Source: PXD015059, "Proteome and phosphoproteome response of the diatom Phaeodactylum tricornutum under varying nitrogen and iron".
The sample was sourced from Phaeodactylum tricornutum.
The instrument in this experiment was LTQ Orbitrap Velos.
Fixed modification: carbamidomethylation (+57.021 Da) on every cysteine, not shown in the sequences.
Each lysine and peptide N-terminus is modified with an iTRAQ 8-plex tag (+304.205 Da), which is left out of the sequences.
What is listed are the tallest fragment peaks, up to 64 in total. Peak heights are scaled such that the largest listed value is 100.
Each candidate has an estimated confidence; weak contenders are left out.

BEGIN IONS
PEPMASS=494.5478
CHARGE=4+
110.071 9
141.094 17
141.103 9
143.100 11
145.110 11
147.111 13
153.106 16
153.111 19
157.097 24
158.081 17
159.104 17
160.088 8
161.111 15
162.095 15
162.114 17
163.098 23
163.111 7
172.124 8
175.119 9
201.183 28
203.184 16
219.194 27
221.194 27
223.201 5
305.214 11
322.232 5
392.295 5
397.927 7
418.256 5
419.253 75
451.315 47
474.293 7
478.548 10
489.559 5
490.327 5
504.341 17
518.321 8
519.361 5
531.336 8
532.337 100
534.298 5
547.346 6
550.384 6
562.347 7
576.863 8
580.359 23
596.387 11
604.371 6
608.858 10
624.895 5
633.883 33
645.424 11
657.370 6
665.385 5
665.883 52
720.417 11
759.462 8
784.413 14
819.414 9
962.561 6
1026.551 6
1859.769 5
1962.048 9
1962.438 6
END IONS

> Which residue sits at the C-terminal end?
K (lysine).

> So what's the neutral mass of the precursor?
1974.162 Da, where the mass equals 4 times (m/z − 1.00728).

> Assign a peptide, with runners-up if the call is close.
NLINKGM(ox)EK
Assignment confidence: very strong

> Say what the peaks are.
m/z 451.32: y1
m/z 580.36: y2
m/z 784.41: y4
m/z 608.86: y5++
m/z 665.88: y6++
m/z 419.25: b1
m/z 532.34: b2
m/z 645.42: b3
m/z 759.46: b4
m/z 596.39: b5++
m/z 624.90: b6++
m/z 562.35: y2-H2O
m/z 720.42: y4-CH4SO
m/z 576.86: y5-CH4SO++
m/z 633.88: y6-CH4SO++
m/z 657.37: y6-NH3++
m/z 504.34: a2
m/z 478.55: precursor-CH4SO++++
m/z 490.33: int(KG)
m/z 547.35: int(NK)
m/z 604.37: int(NKG)
m/z 305.21: intact tag